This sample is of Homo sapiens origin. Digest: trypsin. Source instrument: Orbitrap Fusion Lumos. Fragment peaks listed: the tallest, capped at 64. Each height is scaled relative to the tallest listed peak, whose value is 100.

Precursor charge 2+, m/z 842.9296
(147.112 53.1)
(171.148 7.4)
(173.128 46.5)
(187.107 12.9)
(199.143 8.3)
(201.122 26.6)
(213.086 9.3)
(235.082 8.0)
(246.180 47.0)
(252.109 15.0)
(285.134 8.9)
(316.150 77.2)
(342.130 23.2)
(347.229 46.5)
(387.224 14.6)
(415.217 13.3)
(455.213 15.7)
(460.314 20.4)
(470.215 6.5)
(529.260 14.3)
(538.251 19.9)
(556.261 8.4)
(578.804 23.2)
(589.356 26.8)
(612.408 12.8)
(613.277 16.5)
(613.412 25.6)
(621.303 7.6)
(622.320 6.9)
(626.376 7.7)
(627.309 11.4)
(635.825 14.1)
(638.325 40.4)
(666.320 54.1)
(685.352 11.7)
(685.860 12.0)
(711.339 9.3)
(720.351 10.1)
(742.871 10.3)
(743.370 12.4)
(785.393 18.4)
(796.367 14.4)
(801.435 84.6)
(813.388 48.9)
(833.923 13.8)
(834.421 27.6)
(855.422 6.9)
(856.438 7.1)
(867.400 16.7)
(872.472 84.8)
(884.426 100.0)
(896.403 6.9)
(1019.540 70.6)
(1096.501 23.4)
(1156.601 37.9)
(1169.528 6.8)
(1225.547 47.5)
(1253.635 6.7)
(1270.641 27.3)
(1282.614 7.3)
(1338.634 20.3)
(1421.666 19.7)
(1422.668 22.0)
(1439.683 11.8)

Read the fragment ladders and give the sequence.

The 2+ precursor at m/z 842.9296 corresponds to a neutral mass of 1683.845 Da.

The y series goes from the C-terminus, and its starting value is water plus a proton (19.018):
y1 147.112: +128.094 = K
y2 246.180: +99.068 = V
y3 347.229: +101.049 = T
y4 460.314: +113.085 = L/I
y5 589.356: +129.042 = E
y7 801.435: +212.079 = possibly D + P (order not shown)
y8 872.472: +71.037 = A
y9 1019.540: +147.068 = F
y10 1156.601: +137.061 = H
y11 1270.641: +114.040 = N
The last y ion falls 414.21 short of MH+, which corresponds to residues not identified by this step

b ladder, read from the N-terminal end, beginning with a proton (1.007):
b2 201.122: +200.115 = possibly L/I + S, or T + V (order not shown)
b3 316.150: +115.028 = D
b4 415.217: +99.067 = V
b5 529.260: +114.043 = N
b6 666.320: +137.060 = H
b7 813.388: +147.068 = F
b8 884.426: +71.038 = A
b10 1096.501: +212.075 = possibly D + P (order not shown)
b11 1225.547: +129.046 = E
b12 1338.634: +113.087 = L/I
b13 1439.683: +101.049 = T
Subtract the last b ion from the whole peptide (MH+, less water): 227.16 = possibly K + V (order not shown)

These steps get as far as {200.115}DVNHFA{212.075}ELTVK, leaving the gaps open. L is written for L/I.

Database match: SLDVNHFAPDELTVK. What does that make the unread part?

- SL: calculated 200.116, observed 200.115
- PD: calculated 212.080, observed 212.075
Calculated mass 1683.847 Da; observed 1683.845 Da.

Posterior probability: 99%
Peaks accounted for: 147.112 y1, 246.180 y2, 347.229 y3, 460.314 y4, 589.356 y5, 801.435 y7, 872.472 y8, 1019.540 y9, 1156.601 y10, 578.804 y10++, 1270.641 y11, 635.825 y11++, 685.352 y12++, 742.871 y13++, 201.122 b2, 316.150 b3, 415.217 b4, 529.260 b5, 666.320 b6, 813.388 b7, 884.426 b8, 1096.501 b10, 1225.547 b11, 613.277 b11++, 1338.634 b12, 1439.683 b13, 627.309 y11-NH3++, 796.367 b7-NH3, 867.400 b8-NH3, 1421.666 b13-H2O, 711.339 b13-H2O++, 173.128 a2, 387.224 a4, 638.325 a6, 785.393 a7, 833.923 parent-H2O++, 834.421 parent-NH3++, 213.086 internal PD, 252.109 internal NH, 285.134 internal HF, 342.130 internal PDE, 455.213 internal PDEL, 470.215 internal NHFA, 556.261 internal PDELT, 685.860 y12++ iso1, 743.370 y13++ iso1, 1422.668 b13-H2O iso1